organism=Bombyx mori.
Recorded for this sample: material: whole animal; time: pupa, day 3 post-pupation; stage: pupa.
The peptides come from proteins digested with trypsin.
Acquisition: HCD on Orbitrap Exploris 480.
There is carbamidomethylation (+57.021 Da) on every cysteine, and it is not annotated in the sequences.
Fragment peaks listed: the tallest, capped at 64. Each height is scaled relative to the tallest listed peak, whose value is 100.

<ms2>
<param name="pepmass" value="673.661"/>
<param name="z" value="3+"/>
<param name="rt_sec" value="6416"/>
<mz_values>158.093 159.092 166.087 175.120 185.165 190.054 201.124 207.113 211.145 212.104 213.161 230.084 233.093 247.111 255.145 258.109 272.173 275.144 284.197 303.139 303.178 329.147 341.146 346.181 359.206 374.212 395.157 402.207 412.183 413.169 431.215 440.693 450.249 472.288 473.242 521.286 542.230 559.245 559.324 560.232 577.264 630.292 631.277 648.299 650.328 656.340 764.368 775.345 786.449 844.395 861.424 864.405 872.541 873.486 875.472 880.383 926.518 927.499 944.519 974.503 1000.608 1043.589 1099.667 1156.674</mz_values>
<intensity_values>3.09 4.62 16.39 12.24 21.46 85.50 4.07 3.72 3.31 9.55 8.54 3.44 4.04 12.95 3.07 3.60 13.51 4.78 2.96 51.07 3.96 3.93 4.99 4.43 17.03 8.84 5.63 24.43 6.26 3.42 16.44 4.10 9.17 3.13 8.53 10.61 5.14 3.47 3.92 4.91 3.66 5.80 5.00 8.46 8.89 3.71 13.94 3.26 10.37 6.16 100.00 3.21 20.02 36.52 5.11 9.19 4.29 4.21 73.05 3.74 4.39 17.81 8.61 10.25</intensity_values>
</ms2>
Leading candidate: QEATFAYSFIPNEAFAGR, probability 99%
Modified residues: none
Theoretical neutral mass: 2017.9534 Da
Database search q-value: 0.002
Source protein: Translocon-associated protein subunit alpha (778461, A0A8R2QW39)
Observed mass: 2017.961 Da
Order taken from the database: Q1-E2, T4-F5, Y7-F9, A16-G17
Marked peaks: 158.093 [y1-17], 175.120 [y1], 258.109 [b2], 303.178 [y3], 329.147 [b3], 341.146 [int(PNE)], 412.183 [b4-18], 413.169 [b4-17], 431.215 [y8(2+)], 450.249 [y4], 521.286 [y5], 560.232 [b5-17], 577.264 [b5], 630.292 [b6-18], 631.277 [b6-17], 648.299 [b6], 650.328 [y6], 764.368 [y7], 844.395 [y8-17], 861.424 [y8], 880.383 [b8-18], 974.503 [y9]